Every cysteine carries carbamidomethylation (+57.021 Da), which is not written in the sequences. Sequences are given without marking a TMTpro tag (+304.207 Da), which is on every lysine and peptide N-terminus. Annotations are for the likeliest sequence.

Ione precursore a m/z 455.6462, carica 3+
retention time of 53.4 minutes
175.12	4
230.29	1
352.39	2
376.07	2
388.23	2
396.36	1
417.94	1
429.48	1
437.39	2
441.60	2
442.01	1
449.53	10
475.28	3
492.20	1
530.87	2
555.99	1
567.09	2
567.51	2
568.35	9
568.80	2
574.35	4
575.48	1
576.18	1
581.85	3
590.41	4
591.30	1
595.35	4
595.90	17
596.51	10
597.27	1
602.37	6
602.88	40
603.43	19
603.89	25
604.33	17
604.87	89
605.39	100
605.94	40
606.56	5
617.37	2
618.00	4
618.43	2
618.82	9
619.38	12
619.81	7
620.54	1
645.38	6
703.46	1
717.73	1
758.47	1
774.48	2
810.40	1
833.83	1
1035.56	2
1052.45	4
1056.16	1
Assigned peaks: 175.12 -> y1 +R; 475.28 -> b2 +AV; 574.35 -> b3 +V; 645.38 -> b4 +A; 595.90 -> b6²⁺ +LK; 590.41 -> y2-NH3; 449.53 -> prec-H2O³⁺; 575.48 -> b3 isotope; 591.30 -> y2-NH3 isotope
Interpretation: AVVALKR (90%)
Modified residues: only the fixed ones | Chemical formula: C50[13C]14H115N13[15N]4O14 | Precursor error: +0.5 ppm | Share of listed intensity explained: 10% | Bond coverage: 4 of 6 | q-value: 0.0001 | Taxon: Streptomyces formicae | Neutral mass: 1363.917 Da | Order taken from the database: A1-V2, L5-K6

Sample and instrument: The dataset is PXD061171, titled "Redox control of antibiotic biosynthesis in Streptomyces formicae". organism=Streptomyces formicae. Experimental condition: material: whole-cell biomass; medium: SFM agar; time: 5 days growth. The enzyme used for digestion was trypsin. Fragmentation was carried out by CID, with Orbitrap Eclipse as the instrument. MS2 resolution: low (0.5 m/z tolerance).